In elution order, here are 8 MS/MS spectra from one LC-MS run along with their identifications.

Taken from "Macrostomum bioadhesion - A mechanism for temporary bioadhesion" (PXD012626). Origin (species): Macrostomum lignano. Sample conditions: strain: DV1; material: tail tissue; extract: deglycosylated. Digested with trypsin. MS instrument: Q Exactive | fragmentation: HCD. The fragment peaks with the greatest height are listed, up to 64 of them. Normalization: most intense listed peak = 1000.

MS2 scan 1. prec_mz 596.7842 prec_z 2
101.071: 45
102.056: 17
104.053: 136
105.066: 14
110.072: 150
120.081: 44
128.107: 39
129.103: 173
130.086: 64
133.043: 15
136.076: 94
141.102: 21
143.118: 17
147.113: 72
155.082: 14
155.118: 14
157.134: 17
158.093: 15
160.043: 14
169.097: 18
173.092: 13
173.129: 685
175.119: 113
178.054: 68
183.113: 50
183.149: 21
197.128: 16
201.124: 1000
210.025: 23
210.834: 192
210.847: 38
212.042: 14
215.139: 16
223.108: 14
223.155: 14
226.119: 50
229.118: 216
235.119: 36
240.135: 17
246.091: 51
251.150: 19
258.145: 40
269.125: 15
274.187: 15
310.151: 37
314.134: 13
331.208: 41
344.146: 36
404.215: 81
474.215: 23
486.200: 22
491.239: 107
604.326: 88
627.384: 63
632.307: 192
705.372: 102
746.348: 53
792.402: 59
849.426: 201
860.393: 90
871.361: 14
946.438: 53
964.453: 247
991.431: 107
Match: DLDGSTIC[+57.0215]GVR (very high)
Precursor error: -1.3 ppm
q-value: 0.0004
Precursor neutral mass: 1191.554 Da
Ions assigned:
101.071: 45 none
102.056: 17 none
104.053: 136 none
105.066: 14 none
110.072: 150 none
120.081: 44 none
128.107: 39 none
129.103: 173 none
130.086: 64 none
133.043: 15 C(cam) immonium
136.076: 94 none
141.102: 21 none
143.118: 17 none
147.113: 72 none
155.082: 14 none
155.118: 14 none
157.134: 17 none
158.093: 15 y1-NH3
160.043: 14 none
169.097: 18 none
173.092: 13 none
173.129: 685 none
175.119: 113 y1
178.054: 68 none
183.113: 50 none
183.149: 21 none
197.128: 16 int TI-H2O
201.124: 1000 a2
210.025: 23 none
210.834: 192 none
210.847: 38 none
212.042: 14 none
215.139: 16 int TI
223.108: 14 none
223.155: 14 none
226.119: 50 none
229.118: 216 b2
235.119: 36 none
240.135: 17 none
246.091: 51 none
251.150: 19 none
258.145: 40 none
269.125: 15 none
274.187: 15 y2
310.151: 37 none
314.134: 13 none
331.208: 41 y3
344.146: 36 b3
404.215: 81 none
474.215: 23 y4-NH3
486.200: 22 none
491.239: 107 y4
604.326: 88 y5
627.384: 63 none
632.307: 192 none
705.372: 102 y6
746.348: 53 none
792.402: 59 y7
849.426: 201 y8
860.393: 90 none
871.361: 14 none
946.438: 53 y9-H2O
964.453: 247 y9
991.431: 107 none

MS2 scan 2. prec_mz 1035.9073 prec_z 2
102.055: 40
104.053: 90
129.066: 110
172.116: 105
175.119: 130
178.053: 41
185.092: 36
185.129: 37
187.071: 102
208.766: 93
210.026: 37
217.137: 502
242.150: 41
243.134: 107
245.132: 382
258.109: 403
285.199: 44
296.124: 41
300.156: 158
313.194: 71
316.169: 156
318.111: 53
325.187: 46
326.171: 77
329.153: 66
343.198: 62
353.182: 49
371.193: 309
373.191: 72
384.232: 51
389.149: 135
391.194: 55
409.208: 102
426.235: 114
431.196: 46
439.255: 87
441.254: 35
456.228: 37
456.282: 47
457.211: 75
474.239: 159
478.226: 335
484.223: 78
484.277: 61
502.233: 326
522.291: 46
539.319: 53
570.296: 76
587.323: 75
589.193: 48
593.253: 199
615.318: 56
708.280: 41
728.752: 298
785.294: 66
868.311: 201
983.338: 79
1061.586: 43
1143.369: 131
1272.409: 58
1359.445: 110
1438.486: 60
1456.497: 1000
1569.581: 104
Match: MLAGELPSEC[+57.0215]DC[+57.0215]DDSSER (very high)
Precursor error: +1.2 ppm
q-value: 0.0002
Organism: Macrostomum lignano
Precursor neutral mass: 2069.800 Da
Ions assigned:
102.055: 40 E immonium
104.053: 90 M immonium
129.066: 110 int AG
172.116: 105 none
175.119: 130 y1
178.053: 41 none
185.092: 36 int PS
185.129: 37 int LA
187.071: 102 int GE
208.766: 93 none
210.026: 37 none
217.137: 502 a2
242.150: 41 int LAG
243.134: 107 int EL
245.132: 382 b2
258.109: 403 int AGE
285.199: 44 none
296.124: 41 none
300.156: 158 int GEL
313.194: 71 none
316.169: 156 b3
318.111: 53 none
325.187: 46 none
326.171: 77 none
329.153: 66 none
343.198: 62 none
353.182: 49 none
371.193: 309 int LAGE
373.191: 72 b4
384.232: 51 none
389.149: 135 none
391.194: 55 y3
409.208: 102 none
426.235: 114 none
431.196: 46 none
439.255: 87 none
441.254: 35 none
456.228: 37 none
456.282: 47 none
457.211: 75 none
474.239: 159 a5
478.226: 335 y4
484.223: 78 b5-H2O
484.277: 61 none
502.233: 326 b5
522.291: 46 none
539.319: 53 none
570.296: 76 none
587.323: 75 a6
589.193: 48 int PSEC[+57.0215]D
593.253: 199 y5
615.318: 56 b6
708.280: 41 y6
728.752: 298 y12++
785.294: 66 y13++
868.311: 201 y7
983.338: 79 y8
1061.586: 43 none
1143.369: 131 y9
1272.409: 58 y10
1359.445: 110 y11
1438.486: 60 y12-H2O
1456.497: 1000 y12
1569.581: 104 y13

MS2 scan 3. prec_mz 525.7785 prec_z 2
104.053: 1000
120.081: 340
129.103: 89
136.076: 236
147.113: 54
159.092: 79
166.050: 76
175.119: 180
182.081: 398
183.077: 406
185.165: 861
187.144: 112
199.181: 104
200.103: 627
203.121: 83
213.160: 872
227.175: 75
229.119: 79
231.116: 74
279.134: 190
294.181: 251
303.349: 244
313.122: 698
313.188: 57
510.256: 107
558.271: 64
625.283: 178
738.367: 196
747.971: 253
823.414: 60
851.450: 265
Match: AQLLDSEFK (very high)
Precursor error: +3.0 ppm
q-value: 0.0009
Precursor neutral mass: 1049.542 Da
Ions assigned:
104.053: 1000 none
120.081: 340 F immonium
129.103: 89 y1-H2O
136.076: 236 none
147.113: 54 y1
159.092: 79 none
166.050: 76 none
175.119: 180 none
182.081: 398 none
183.077: 406 b2-NH3
185.165: 861 none
187.144: 112 none
199.181: 104 none
200.103: 627 b2
203.121: 83 none
213.160: 872 none
227.175: 75 none
229.119: 79 none
231.116: 74 none
279.134: 190 none
294.181: 251 y2
303.349: 244 none
313.122: 698 none
313.188: 57 b3
510.256: 107 y4
558.271: 64 none
625.283: 178 y5
738.367: 196 y6
747.971: 253 none
823.414: 60 none
851.450: 265 y7

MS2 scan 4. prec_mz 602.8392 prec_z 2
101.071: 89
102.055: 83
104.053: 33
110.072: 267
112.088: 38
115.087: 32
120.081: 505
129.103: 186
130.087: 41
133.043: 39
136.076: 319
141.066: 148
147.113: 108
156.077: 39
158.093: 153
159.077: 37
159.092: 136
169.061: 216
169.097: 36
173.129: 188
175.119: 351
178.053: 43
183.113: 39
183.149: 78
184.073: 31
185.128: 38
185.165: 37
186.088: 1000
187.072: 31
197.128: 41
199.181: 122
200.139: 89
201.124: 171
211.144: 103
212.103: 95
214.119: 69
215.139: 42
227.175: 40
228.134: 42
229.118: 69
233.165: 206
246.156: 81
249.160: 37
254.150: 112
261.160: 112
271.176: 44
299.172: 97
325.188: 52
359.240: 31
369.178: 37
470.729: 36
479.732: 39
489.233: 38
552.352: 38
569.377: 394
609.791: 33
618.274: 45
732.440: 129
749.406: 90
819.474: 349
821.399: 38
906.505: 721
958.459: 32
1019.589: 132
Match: ANISSYPLLAR (very high)
Precursor error: +2.2 ppm
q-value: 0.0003
Precursor neutral mass: 1203.664 Da
Ions assigned:
101.071: 89 none
102.055: 83 none
104.053: 33 none
110.072: 267 none
112.088: 38 R-NH3 immonium
115.087: 32 none
120.081: 505 none
129.103: 186 none
130.087: 41 none
133.043: 39 none
136.076: 319 Y immonium
141.066: 148 none
147.113: 108 none
156.077: 39 none
158.093: 153 a2
159.077: 37 none
159.092: 136 none
169.061: 216 b2-NH3
169.097: 36 none
173.129: 188 int IS-CO
175.119: 351 y1
178.053: 43 none
183.113: 39 int IS-H2O
183.149: 78 int PL-CO
184.073: 31 none
185.128: 38 int LA
185.165: 37 none
186.088: 1000 b2
187.072: 31 none
197.128: 41 none
199.181: 122 int LL-CO
200.139: 89 int NI-CO
201.124: 171 int IS
211.144: 103 int PL
212.103: 95 none
214.119: 69 none
215.139: 42 none
227.175: 40 int LL
228.134: 42 int NI
229.118: 69 none
233.165: 206 none
246.156: 81 y2
249.160: 37 none
254.150: 112 none
261.160: 112 none
271.176: 44 a3
299.172: 97 b3
325.188: 52 none
359.240: 31 y3
369.178: 37 b4-NH3
470.729: 36 none
479.732: 39 none
489.233: 38 none
552.352: 38 y5-NH3
569.377: 394 y5
609.791: 33 none
618.274: 45 none
732.440: 129 y6
749.406: 90 none
819.474: 349 y7
821.399: 38 none
906.505: 721 y8
958.459: 32 none
1019.589: 132 y9

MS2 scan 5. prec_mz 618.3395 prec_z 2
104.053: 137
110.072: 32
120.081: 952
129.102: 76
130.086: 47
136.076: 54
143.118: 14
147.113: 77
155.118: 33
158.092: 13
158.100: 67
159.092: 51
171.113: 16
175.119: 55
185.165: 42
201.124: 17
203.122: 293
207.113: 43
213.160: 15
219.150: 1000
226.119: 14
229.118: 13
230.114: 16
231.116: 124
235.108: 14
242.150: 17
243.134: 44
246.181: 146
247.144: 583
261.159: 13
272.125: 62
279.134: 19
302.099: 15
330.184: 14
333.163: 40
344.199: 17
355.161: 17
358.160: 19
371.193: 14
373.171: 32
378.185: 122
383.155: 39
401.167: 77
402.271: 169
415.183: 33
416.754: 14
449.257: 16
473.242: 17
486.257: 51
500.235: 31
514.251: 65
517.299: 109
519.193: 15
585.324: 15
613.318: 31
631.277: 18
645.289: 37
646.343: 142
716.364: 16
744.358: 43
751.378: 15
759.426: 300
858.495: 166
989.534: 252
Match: FVMVIEDGVVK (very high)
Precursor error: +1.1 ppm
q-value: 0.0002
Precursor neutral mass: 1234.664 Da
Ions assigned:
104.053: 137 M immonium
110.072: 32 none
120.081: 952 F immonium
129.102: 76 y1-H2O
130.086: 47 y1-NH3
136.076: 54 none
143.118: 14 none
147.113: 77 y1
155.118: 33 none
158.092: 13 none
158.100: 67 none
159.092: 51 none
171.113: 16 none
175.119: 55 none
185.165: 42 int VI-CO
201.124: 17 none
203.122: 293 int VM-CO
207.113: 43 none
213.160: 15 int VI
219.150: 1000 a2
226.119: 14 none
229.118: 13 none
230.114: 16 none
231.116: 124 int VM
235.108: 14 none
242.150: 17 none
243.134: 44 int IE
246.181: 146 y2
247.144: 583 b2
261.159: 13 none
272.125: 62 int DGV
279.134: 19 none
302.099: 15 int EDG
330.184: 14 int VMV
333.163: 40 none
344.199: 17 int MVI
355.161: 17 none
358.160: 19 int IED
371.193: 14 int DGVV
373.171: 32 none
378.185: 122 b3
383.155: 39 none
401.167: 77 int EDGV
402.271: 169 y4
415.183: 33 int IEDG
416.754: 14 none
449.257: 16 none
473.242: 17 int MVIE
486.257: 51 none
500.235: 31 none
514.251: 65 none
517.299: 109 y5
519.193: 15 none
585.324: 15 none
613.318: 31 none
631.277: 18 none
645.289: 37 none
646.343: 142 y6
716.364: 16 none
744.358: 43 none
751.378: 15 none
759.426: 300 y7
858.495: 166 y8
989.534: 252 y9

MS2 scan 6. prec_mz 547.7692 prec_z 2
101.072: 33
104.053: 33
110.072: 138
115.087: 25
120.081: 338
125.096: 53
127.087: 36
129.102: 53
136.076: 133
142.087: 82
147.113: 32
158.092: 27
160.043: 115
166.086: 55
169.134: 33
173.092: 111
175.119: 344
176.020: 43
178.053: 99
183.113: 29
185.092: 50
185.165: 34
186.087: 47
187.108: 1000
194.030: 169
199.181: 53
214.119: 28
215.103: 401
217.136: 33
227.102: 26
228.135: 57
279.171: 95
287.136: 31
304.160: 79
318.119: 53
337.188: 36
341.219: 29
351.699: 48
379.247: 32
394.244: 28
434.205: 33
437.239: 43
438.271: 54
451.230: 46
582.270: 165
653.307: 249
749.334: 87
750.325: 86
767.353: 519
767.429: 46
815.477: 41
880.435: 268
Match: DVINAMFER (very high)
Precursor error: +1.1 ppm
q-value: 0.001
Precursor neutral mass: 1093.524 Da
Ions assigned:
101.072: 33 none
104.053: 33 M immonium
110.072: 138 none
115.087: 25 none
120.081: 338 F immonium
125.096: 53 none
127.087: 36 none
129.102: 53 none
136.076: 133 none
142.087: 82 none
147.113: 32 none
158.092: 27 y1-NH3
160.043: 115 none
166.086: 55 none
169.134: 33 none
173.092: 111 none
175.119: 344 y1
176.020: 43 none
178.053: 99 none
183.113: 29 none
185.092: 50 none
185.165: 34 none
186.087: 47 int NA
187.108: 1000 a2
194.030: 169 none
199.181: 53 none
214.119: 28 none
215.103: 401 b2
217.136: 33 none
227.102: 26 none
228.135: 57 int IN
279.171: 95 none
287.136: 31 y2-NH3
304.160: 79 y2
318.119: 53 none
337.188: 36 none
341.219: 29 none
351.699: 48 none
379.247: 32 none
394.244: 28 none
434.205: 33 y3-NH3
437.239: 43 none
438.271: 54 none
451.230: 46 y3
582.270: 165 y4
653.307: 249 y5
749.334: 87 y6-H2O
750.325: 86 y6-NH3
767.353: 519 y6
767.429: 46 none
815.477: 41 none
880.435: 268 y7

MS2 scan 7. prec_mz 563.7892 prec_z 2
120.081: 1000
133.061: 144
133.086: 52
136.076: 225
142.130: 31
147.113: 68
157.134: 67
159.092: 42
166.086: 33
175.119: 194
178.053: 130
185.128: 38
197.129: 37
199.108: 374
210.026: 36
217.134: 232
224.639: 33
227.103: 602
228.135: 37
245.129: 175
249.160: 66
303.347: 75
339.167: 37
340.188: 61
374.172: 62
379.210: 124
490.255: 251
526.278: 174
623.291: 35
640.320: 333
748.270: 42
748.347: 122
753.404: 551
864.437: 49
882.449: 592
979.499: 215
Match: FPELNFGFR (very high)
Precursor error: +2.8 ppm
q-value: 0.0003
Precursor neutral mass: 1125.564 Da
Ions assigned:
120.081: 1000 F immonium
133.061: 144 none
133.086: 52 none
136.076: 225 none
142.130: 31 none
147.113: 68 none
157.134: 67 none
159.092: 42 none
166.086: 33 none
175.119: 194 y1
178.053: 130 none
185.128: 38 none
197.129: 37 none
199.108: 374 int PE-CO
210.026: 36 none
217.134: 232 a2
224.639: 33 none
227.103: 602 int PE
228.135: 37 int LN
245.129: 175 b2
249.160: 66 none
303.347: 75 none
339.167: 37 none
340.188: 61 int PEL
374.172: 62 b3
379.210: 124 y3
490.255: 251 y8++
526.278: 174 y4
623.291: 35 y5-NH3
640.320: 333 y5
748.270: 42 none
748.347: 122 none
753.404: 551 y6
864.437: 49 y7-H2O
882.449: 592 y7
979.499: 215 y8

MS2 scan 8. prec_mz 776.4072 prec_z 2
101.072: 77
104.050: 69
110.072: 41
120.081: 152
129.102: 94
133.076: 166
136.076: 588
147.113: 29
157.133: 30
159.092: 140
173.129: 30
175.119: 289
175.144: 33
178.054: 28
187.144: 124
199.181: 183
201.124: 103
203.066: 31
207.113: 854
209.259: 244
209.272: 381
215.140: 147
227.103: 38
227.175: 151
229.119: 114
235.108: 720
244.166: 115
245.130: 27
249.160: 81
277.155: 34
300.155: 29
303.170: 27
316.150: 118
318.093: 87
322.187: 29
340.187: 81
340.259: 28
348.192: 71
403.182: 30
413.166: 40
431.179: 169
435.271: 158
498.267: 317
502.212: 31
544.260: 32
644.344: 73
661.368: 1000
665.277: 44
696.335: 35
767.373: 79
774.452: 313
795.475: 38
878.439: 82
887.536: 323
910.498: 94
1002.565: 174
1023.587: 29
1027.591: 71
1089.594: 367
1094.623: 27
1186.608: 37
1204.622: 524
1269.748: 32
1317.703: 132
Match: AYIDSDLLPELFR (very high)
Precursor error: +1.2 ppm
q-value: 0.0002
Precursor neutral mass: 1550.800 Da
Ions assigned:
101.072: 77 none
104.050: 69 none
110.072: 41 none
120.081: 152 F immonium
129.102: 94 none
133.076: 166 none
136.076: 588 Y immonium
147.113: 29 none
157.133: 30 none
159.092: 140 none
173.129: 30 none
175.119: 289 y1
175.144: 33 none
178.054: 28 none
187.144: 124 none
199.181: 183 int LL-CO
201.124: 103 int ID-CO
203.066: 31 int DS
207.113: 854 a2
209.259: 244 none
209.272: 381 none
215.140: 147 none
227.103: 38 int PE
227.175: 151 int LL
229.119: 114 int ID
235.108: 720 b2
244.166: 115 none
245.130: 27 none
249.160: 81 int YI-CO
277.155: 34 int YI
300.155: 29 none
303.170: 27 none
316.150: 118 int IDS
318.093: 87 int DSD
322.187: 29 y2
340.187: 81 int LPE
340.259: 28 none
348.192: 71 b3
403.182: 30 none
413.166: 40 none
431.179: 169 int IDSD
435.271: 158 y3
498.267: 317 none
502.212: 31 none
544.260: 32 none
644.344: 73 y5-NH3
661.368: 1000 y5
665.277: 44 b6
696.335: 35 none
767.373: 79 none
774.452: 313 y6
795.475: 38 none
878.439: 82 none
887.536: 323 y7
910.498: 94 none
1002.565: 174 y8
1023.587: 29 none
1027.591: 71 none
1089.594: 367 y9
1094.623: 27 none
1186.608: 37 y10-H2O
1204.622: 524 y10
1269.748: 32 none
1317.703: 132 y11